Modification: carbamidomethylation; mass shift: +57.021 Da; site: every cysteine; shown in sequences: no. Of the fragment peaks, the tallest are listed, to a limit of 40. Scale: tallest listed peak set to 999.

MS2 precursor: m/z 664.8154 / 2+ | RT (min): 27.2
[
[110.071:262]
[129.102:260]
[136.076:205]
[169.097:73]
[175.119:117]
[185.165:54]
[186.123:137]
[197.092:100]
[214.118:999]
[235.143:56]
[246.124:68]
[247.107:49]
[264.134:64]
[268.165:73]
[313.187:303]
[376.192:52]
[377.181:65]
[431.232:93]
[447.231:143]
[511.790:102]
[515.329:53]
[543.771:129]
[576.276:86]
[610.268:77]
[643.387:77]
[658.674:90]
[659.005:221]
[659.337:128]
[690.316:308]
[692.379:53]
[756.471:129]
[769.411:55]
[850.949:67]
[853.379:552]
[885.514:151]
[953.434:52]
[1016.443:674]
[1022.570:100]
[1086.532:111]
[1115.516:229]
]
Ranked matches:
- VNVYYNEASGGR, probability 99%
Bonds covered: 8 of 11; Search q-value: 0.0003; Order not fixed by the main ion series: V1-N2, S9-G11
Fragment assignments:
[
[110.071:262] [?]
[129.102:260] [?]
[136.076:205] [immonium Y]
[169.097:73] [?]
[175.119:117] [y1]
[185.165:54] [?]
[186.123:137] [a2]
[197.092:100] [b2-NH3]
[214.118:999] [b2]
[235.143:56] [?]
[246.124:68] [?]
[247.107:49] [?]
[264.134:64] [?]
[268.165:73] [?]
[313.187:303] [b3]
[376.192:52] [y4]
[377.181:65] [NVY internal]
[431.232:93] [?]
[447.231:143] [y5]
[511.790:102] [?]
[515.329:53] [?]
[543.771:129] [?]
[576.276:86] [y6]
[610.268:77] [?]
[643.387:77] [?]
[658.674:90] [?]
[659.005:221] [?]
[659.337:128] [?]
[690.316:308] [y7]
[692.379:53] [?]
[756.471:129] [?]
[769.411:55] [?]
[850.949:67] [?]
[853.379:552] [y8]
[885.514:151] [?]
[953.434:52] [b8]
[1016.443:674] [y9]
[1022.570:100] [?]
[1086.532:111] [?]
[1115.516:229] [y10]
]

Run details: Peptides were produced with trypsin as the protease. MS/MS acquired on Q Exactive HF.